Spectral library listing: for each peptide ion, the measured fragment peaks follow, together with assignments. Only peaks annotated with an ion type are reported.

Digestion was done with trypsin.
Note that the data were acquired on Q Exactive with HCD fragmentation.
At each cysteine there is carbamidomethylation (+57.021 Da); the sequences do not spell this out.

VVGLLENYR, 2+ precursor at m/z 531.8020
84.045 5 E-H2O immonium
86.097 69 L/I immonium
102.055 4 E immonium
129.102 20 VG-CO internal
136.076 10 Y immonium
143.118 9 GL-CO internal
157.097 5 VG internal
158.092 3 y1-NH3
171.113 5 GL internal
171.149 100 a2
175.119 13 y1
199.144 32 b2
215.139 10 LE-CO internal
243.134 3 LE internal
256.165 22 b3
270.181 4 VGL internal
284.197 2 GLL internal
321.156 2 y2-NH3
338.182 2 y2
435.198 3 y3-NH3
452.224 8 y3
581.267 16 y4
694.351 27 y5
807.435 6 y6
847.432 3 y7-NH3
864.457 76 y7
963.526 7 y8
ID confidence: 0.99

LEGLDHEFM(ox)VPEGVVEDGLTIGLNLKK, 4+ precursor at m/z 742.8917
215.139 75 a2
227.102 46 PE internal
229.118 11 LD internal
243.133 49 b2
275.207 21 y2
284.123 67 PEG internal
285.155 18 GLN internal
286.139 13 GLD internal
300.155 10 b3
383.192 61 VPEG internal
388.291 11 y3
398.239 16 IGLN internal
443.788 10 y8^2
482.260 33 PEGVV internal
502.334 23 y4
544.739 28 b9^2
594.671 16 y17^3
611.303 16 PEGVVE internal
615.417 14 y5
672.439 100 y6
700.409 15 y13^2
778.455 21 y15^2
778.956 24 y15^2 isotope
785.523 40 y7
794.366 19 b7
842.976 14 y16^2
886.570 71 y8
891.503 79 y17^2
941.437 35 b8
1024.471 19 b9-CH4SO
1056.676 40 y10
1088.470 67 b9
1123.542 12 b10-CH4SO
1159.543 12 a10
1171.703 37 y11
1187.539 45 b10
1300.745 48 y12
1399.814 40 y13
ID confidence: 0.99

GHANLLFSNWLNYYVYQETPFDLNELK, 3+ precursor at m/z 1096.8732
228.134 15 NL internal
235.144 11 YV-CO internal
250.118 10 NY-CO internal
258.108 12 QE internal
260.196 15 y2
263.138 9 YV internal
266.124 10 b3
278.113 11 NY internal
292.129 25 YQ internal
299.138 9 YY-CO internal
327.133 7 YY internal
357.176 8 LNE internal
360.154 27 PFD internal
371.229 8 y3-H2O
380.167 10 b4
388.161 9 SNW internal
391.195 8 LNY internal
414.214 7 NWL internal
421.171 11 YQE internal
441.176 13 NYY internal
465.256 7 a5
473.238 10 PFDL internal
488.260 10 y8^2
493.251 21 b5
503.282 28 y4
570.781 7 b10^2
587.282 8 PFDLN internal
606.335 30 b6
616.366 31 y5
675.832 6 b12-NH3^2
716.323 14 PFDLNE internal
731.393 18 y6
753.403 23 b7
757.365 8 b13-NH3^2
765.876 15 b13^2
766.379 15 b13^2 isotope
838.895 9 b14-NH3^2
840.438 7 b8
878.459 7 y7
954.478 17 b9
958.493 11 y8-NH3
975.513 100 y8
1076.562 52 y9
1140.558 20 b10
1187.589 14 y10-H2O
1205.604 36 y10
1253.645 14 b11
1316.640 25 y11-NH3
1333.667 14 y11
1367.681 15 b12
1478.723 7 y12-H2O
1479.716 8 y12-H2O isotope
1496.724 42 y12
1530.751 13 b13
1531.751 18 b13 isotope
1595.792 20 y13
1693.813 13 b14
1758.856 9 y14
1759.862 10 y14 isotope
1792.881 12 b15
1793.883 17 b15 isotope
ID confidence: 0.99

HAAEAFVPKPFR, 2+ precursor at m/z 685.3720
102.055 3 E immonium
110.072 93 H immonium
120.081 5 F immonium
143.082 2 AA internal
175.119 9 y1
181.108 40 a2
197.128 2 VP internal
201.087 3 AE internal
209.103 100 b2
226.155 8 PK internal
262.130 25 b3-H2O
272.124 2 AAE internal
280.141 10 b3
343.160 2 AAEA internal
381.188 3 a4
391.173 3 b4-H2O
402.213 6 y3-NH3
409.183 13 b4
419.193 2 AEAF internal
419.240 6 y3
452.226 3 a5
480.220 11 b5
599.295 3 a6
616.841 2 y11^2
627.288 10 b6
627.361 4 y5-NH3
644.388 36 y5
676.365 10 p-H2O^2
698.360 3 a7
726.357 9 b7
743.455 10 y6
890.524 15 y7
961.561 18 y8
1090.605 18 y9
1144.614 2 y10-NH3
1161.642 49 y10
1232.678 22 y11
ID confidence: 0.99

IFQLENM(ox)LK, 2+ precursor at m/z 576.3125
84.045 16 E-H2O immonium
84.081 6 K-NH3 immonium
86.097 100 L/I immonium
101.071 32 Q immonium
102.055 5 E immonium
120.081 78 F immonium
129.102 8 y1-H2O
130.086 4 y1-NH3
147.113 10 y1
214.155 4 QL-CO internal
225.123 3 LE-H2O internal
233.165 59 a2
242.150 2 QL internal
243.134 2 LE internal
244.092 2 EN internal
260.197 5 y2
261.160 15 b2
262.085 3 NM(ox) internal
276.134 15 FQ internal
343.234 2 y3-CH4SO
357.176 2 LEN internal
373.117 2 ENM(ox)-H2O internal
375.168 1 NM(ox)L internal
389.218 8 b3
391.128 3 ENM(ox) internal
407.232 5 y3
437.228 14 y7-H2O^2
457.277 5 y4-CH4SO
504.211 2 LENM(ox) internal
504.248 2 y4-NH3
521.275 10 y4
586.319 7 y5-CH4SO
632.308 3 y5-H2O
650.317 15 y5
699.403 15 y6-CH4SO
763.401 22 y6
827.461 9 y7-CH4SO
873.449 4 y7-H2O
874.434 12 y7-NH3
891.460 11 y7
974.530 5 y8-CH4SO
1038.530 5 y8
ID confidence: 0.99